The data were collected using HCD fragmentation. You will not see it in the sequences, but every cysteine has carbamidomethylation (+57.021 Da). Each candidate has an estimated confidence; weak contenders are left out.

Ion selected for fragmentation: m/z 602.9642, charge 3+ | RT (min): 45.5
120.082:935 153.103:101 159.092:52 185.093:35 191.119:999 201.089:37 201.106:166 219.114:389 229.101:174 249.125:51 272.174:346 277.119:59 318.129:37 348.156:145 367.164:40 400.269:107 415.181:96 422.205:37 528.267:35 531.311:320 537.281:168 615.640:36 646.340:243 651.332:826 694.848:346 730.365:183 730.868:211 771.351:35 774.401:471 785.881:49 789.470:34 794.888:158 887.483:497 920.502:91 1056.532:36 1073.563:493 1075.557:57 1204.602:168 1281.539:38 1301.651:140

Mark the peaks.
y2: 272.174
y3: 400.269
y4: 531.311
y5: 646.340
y6: 774.401
y7: 887.483
y8: 1073.563
y8(2+): 537.281
y9: 1204.602
y10: 1301.651
y10(2+): 651.332
y11(2+): 694.848
y12(2+): 730.365
y13(2+): 794.888
b2: 219.114
b3: 348.156
y8-NH3: 1056.532
y13-H2O(2+): 785.881
b2-H2O: 201.106
a2: 191.119
int(SP): 185.093
int(EA): 201.089
int(PM): 229.101
int(FE-CO): 249.125
int(FE): 277.119
int(MW): 318.129
int(PMW): 415.181
int(PMWL): 528.267
int(PMWLQD): 771.351
immonium F: 120.082
immonium W: 159.092
y12(2+) iso1: 730.868

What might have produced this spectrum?
1. AFEASPMWLQDMKPR (confidence 0.99)